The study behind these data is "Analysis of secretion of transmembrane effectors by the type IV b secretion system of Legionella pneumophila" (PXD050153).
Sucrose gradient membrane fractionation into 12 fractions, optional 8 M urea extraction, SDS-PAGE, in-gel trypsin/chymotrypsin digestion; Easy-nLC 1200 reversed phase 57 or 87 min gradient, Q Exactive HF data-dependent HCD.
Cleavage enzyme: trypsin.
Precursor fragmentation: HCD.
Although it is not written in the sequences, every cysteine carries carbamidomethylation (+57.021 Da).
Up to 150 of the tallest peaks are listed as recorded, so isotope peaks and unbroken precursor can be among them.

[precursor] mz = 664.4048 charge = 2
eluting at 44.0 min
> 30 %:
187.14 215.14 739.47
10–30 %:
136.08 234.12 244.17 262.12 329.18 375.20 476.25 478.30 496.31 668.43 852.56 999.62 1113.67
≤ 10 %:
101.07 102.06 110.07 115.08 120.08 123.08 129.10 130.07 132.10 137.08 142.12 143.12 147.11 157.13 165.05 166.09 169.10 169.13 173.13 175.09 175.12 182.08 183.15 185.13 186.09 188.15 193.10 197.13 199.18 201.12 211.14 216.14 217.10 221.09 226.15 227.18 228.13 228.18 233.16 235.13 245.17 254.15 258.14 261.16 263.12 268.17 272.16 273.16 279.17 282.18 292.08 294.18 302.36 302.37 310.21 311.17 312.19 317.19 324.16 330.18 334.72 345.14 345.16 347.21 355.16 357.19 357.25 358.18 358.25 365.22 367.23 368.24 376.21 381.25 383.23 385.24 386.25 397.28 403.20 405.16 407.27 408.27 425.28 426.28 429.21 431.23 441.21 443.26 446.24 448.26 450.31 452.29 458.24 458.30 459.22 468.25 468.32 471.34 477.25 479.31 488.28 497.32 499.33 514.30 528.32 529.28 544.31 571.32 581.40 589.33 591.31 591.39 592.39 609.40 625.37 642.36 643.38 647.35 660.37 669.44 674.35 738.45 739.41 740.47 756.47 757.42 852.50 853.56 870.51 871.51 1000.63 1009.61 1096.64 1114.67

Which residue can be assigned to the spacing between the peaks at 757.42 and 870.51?
The distance between the peaks is 113.09, which fits the residue mass of leucine or isoleucine (L/I), 113.08.

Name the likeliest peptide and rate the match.
TINFIAPITIPK
P(correct): 99%

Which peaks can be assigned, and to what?
120.08: imm(F)
129.10: y1-H2O
147.11: y1
157.13: internal IA-CO
169.10: internal AP
183.15: internal PI-CO
185.13: internal IA
187.14: a2
188.15: a2 13C
197.13: b2-H2O
211.14: internal PI
215.14: b2
216.14: b2 13C
226.15: y2-H2O
228.13: internal IN
233.16: internal FI-CO
234.12: internal NF-CO
235.13: internal NF-CO 13C
244.17: y2
245.17: y2 13C
261.16: internal FI
262.12: internal NF
263.12: internal NF 13C
282.18: internal IAP
294.18: internal PIT-H2O
311.17: b3-H2O
312.19: internal PIT
329.18: b3
330.18: b3 13C
334.72: y6++
357.25: y3
358.25: y3 13C
375.20: internal INF
376.21: internal INF 13C
383.23: internal APIT
425.28: internal PITI
426.28: internal PITI 13C
446.24: internal NFIA
448.26: a4
458.24: b4-H2O
458.30: y4
459.22: b4-NH3
476.25: b4
477.25: b4 13C
488.28: internal INFI
571.32: b5-H2O
589.33: b5
642.36: b6-H2O
660.37: b6
668.43: y6
669.44: y6 13C
739.41: b7-H2O
739.47: y7
740.47: y7 13C
757.42: b7
852.50: b8-H2O
852.56: y8
853.56: y8 13C
870.51: b8
871.51: b8 13C
999.62: y9
1000.63: y9 13C
1096.64: y10-NH3
1113.67: y10
1114.67: y10 13C

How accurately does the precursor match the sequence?
Error in ppm: +3.0 (calculated m/z 664.4028).

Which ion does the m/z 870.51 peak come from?
At m/z 870.51: b8, corresponding to the first 8 residues (TINFIAPI), charge 1+.

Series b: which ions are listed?
b2, b3, b4, b5, b6, b7 and b8.